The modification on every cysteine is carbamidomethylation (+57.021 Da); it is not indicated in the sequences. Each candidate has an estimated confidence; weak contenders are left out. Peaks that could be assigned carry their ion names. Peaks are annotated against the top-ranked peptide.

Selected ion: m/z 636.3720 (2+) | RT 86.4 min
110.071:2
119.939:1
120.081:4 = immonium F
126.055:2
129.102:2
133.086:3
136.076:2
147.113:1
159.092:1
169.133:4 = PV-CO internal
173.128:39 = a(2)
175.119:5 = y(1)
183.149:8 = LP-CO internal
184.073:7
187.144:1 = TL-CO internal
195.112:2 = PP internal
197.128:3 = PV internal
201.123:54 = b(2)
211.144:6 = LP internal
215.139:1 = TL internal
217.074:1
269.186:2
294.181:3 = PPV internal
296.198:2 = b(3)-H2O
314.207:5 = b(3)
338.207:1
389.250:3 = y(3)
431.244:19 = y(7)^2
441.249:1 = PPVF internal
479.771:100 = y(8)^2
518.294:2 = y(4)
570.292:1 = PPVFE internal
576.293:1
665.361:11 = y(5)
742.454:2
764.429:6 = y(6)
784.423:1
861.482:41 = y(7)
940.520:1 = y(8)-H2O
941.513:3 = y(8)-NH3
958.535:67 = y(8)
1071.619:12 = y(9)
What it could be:
- TVLPPVFETLR: 0.99
Formula: C60H98N14O16 | Theoretical neutral mass: 1270.7285 Da | Precursor error: +0.7 ppm | Explained intensity: 93% | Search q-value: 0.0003 | Protein's organism: Phaffia rhodozyma

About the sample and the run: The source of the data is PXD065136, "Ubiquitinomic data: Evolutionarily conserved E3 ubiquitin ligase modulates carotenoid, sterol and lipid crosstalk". Sampled organism(s): Phaffia rhodozyma. Conditions of this sample: strain: CBS 6938; material: cells; time: 12 h culture; extract: K-ε-GG ubiquitin remnant peptide enrichment. The digesting enzyme was trypsin. Measured on Q Exactive HF-X (HCD).